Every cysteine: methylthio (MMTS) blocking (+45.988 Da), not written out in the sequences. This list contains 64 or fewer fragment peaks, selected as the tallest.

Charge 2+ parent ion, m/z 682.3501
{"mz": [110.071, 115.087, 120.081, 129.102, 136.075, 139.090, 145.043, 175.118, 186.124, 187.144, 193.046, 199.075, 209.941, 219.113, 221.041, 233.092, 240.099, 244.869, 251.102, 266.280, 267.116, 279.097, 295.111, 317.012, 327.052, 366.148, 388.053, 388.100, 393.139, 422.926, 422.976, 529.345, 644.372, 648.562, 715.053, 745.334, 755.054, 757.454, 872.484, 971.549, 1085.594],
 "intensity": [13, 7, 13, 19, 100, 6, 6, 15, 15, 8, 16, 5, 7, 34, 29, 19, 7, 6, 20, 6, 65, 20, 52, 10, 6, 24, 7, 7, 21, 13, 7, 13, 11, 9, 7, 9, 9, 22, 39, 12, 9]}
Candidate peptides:
1) YDNVDLDQILR | 99%
Elemental formula: C59H94N16O21
Calculated mass: 1362.6779 Da
Explained intensity: 39%
Backbone bonds with an ion: 7 of 10
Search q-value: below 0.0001
Organism: Diaphorina citri
Measured neutral mass: 1362.686 Da
Ions assigned:
* 136.075 = immonium Y
* 175.118 = y1
* 251.102 = a2
* 279.097 = b2
* 393.139 = b3
* 529.345 = y4
* 644.372 = y5
* 757.454 = y6
* 872.484 = y7
* 971.549 = y8
* 1085.594 = y9

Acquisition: Sample: Diaphorina citri. Protease: trypsin. The peptides were measured on Q Exactive.